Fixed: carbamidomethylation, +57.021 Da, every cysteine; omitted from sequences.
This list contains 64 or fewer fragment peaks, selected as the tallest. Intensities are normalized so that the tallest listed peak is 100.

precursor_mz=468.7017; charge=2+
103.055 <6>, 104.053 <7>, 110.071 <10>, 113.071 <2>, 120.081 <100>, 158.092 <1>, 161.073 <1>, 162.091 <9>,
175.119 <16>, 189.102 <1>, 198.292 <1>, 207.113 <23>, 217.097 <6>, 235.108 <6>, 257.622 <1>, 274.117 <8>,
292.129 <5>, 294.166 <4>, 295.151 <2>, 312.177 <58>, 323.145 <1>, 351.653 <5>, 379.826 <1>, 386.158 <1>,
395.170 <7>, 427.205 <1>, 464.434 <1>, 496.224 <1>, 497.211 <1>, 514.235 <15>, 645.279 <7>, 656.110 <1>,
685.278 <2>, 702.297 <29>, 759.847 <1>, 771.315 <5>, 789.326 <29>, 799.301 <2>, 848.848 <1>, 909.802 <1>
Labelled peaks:
175.119 y1
312.177 y2
427.205 y3
514.235 y4
257.622 y4 2+
645.279 y5
323.145 y5 2+
702.297 y6
351.653 y6 2+
789.326 y7
395.170 y7 2+
235.108 b2
292.129 b3
158.092 y1-NH3
294.166 y2-H2O
295.151 y2-NH3
496.224 y4-H2O
497.211 y4-NH3
685.278 y6-NH3
771.315 y7-H2O
217.097 b2-H2O
274.117 b3-H2O
207.113 a2
104.053 imm M
110.071 imm H
120.081 imm F
Interpretation: FSGMSDHR (confidence 0.99)
Mods: none
Formula: C38H57N13O13S
Calculated monoisotopic mass: 935.3919 Da
Mass error: -3.3 ppm
Order not shown by the fragments: none

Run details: Organism: Homo sapiens. Sample details: material: cultured cells; method: SILAC triplex (light, medium, heavy), Q Exactive HCD DDA; mixed cell types: embryonic stem cells, embryonic stem cell-derived MSC, bone marrow-derived MSC; extract: nuclear protein fraction; fraction: 8. The data were collected using HCD fragmentation.